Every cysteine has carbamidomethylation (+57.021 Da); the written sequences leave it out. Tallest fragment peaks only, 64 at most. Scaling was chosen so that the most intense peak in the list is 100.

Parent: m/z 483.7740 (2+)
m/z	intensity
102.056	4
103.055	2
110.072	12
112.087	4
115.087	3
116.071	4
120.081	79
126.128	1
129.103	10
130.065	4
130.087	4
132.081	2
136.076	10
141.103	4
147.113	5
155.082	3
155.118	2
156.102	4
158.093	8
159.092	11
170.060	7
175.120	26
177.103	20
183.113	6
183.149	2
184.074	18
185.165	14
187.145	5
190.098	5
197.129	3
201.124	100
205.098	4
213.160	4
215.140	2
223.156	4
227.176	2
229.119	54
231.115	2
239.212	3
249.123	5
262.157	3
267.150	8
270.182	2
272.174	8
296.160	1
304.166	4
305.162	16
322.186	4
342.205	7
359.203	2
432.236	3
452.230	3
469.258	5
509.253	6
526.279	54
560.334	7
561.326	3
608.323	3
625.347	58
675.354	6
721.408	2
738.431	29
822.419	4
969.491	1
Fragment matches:
175.12: y1 +R
322.19: y2 +F
469.26: y3 +F
526.28: y4 +G
625.35: y5 +V
738.43: y6 +L
229.12: b2 +DL
342.21: b3 +L
158.09: y1-NH3
305.16: y2-NH3
452.23: y3-NH3
509.25: y4-NH3
608.32: y5-NH3
721.41: y6-NH3
201.12: a2
177.10: int. GF-CO
185.17: int. LV-CO
205.10: int. GF
213.16: int. LV
227.18: int. LL
270.18: int. LVG
304.17: int. VGF
112.09: imm. R-NH3
120.08: imm. F
Proposed peptides: {"DLLVGFFR": "firm"}
Elemental formula: C47H71N11O11; Monoisotopic mass: 965.5335 Da; Share of listed intensity explained: 73%; Bond coverage: 6 of 7; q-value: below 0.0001; Organism: Neurospora crassa; Observed mass: 965.533 Da; Order not fixed by the main ion series: D1-L2

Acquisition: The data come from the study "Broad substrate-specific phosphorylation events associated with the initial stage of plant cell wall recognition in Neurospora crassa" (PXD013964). The sample under study is from Neurospora crassa. Sample conditions: strain: FGSC 2489; genotype: wild type; medium: Vogel's salts, pre-grown on 2% sucrose; treatment: cellobiose; dose: 0.5%; time: 2 minute. Cleavage enzyme: trypsin. The instrument used was Q Exactive.